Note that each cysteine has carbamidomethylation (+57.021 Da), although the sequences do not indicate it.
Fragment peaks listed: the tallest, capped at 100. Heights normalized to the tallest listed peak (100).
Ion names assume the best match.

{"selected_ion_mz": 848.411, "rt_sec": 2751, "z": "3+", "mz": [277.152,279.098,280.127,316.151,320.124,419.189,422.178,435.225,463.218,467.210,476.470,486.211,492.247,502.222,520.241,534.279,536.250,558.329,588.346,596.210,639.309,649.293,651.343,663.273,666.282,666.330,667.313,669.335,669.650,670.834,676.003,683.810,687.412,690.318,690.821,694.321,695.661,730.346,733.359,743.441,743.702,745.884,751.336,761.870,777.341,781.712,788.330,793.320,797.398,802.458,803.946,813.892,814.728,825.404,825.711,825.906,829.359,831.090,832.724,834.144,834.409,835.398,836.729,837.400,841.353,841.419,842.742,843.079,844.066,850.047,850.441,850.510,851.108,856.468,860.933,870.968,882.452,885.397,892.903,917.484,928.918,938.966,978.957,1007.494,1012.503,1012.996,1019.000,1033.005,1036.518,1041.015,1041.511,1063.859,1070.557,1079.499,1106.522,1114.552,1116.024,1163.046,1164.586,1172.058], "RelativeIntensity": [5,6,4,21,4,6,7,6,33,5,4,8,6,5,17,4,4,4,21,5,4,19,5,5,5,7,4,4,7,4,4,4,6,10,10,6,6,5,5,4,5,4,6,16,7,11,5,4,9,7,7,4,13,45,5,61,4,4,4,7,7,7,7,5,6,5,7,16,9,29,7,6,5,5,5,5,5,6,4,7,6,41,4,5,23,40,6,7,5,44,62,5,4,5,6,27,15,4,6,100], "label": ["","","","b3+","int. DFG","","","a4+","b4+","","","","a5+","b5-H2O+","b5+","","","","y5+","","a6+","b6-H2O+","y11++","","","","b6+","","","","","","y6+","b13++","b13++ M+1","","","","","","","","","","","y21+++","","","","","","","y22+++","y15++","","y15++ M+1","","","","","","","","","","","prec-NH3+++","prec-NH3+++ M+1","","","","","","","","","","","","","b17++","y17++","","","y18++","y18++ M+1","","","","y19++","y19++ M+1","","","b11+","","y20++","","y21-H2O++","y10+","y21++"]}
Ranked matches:
- TVDFGFNLGAGYHFTDNVSVNLR (0.99)
Elemental formula: C115H167N31O35
Monoisotopic mass: 2542.2241 Da
Explained intensity: 62%
Cleavages seen: 12 of 22
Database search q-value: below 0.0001
Residues the ladder does not order: N7-L8, G9-G11, F14-N17, S19-R23

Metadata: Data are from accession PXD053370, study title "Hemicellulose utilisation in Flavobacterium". Origin (species): Flavobacterium sp. F52. Recorded for this sample: strain: DSM2064 (UW101); material: whole cells; medium: minimal A medium with glucose. Digested with trypsin. The mass spectrometer used for acquisition was Orbitrap Fusion.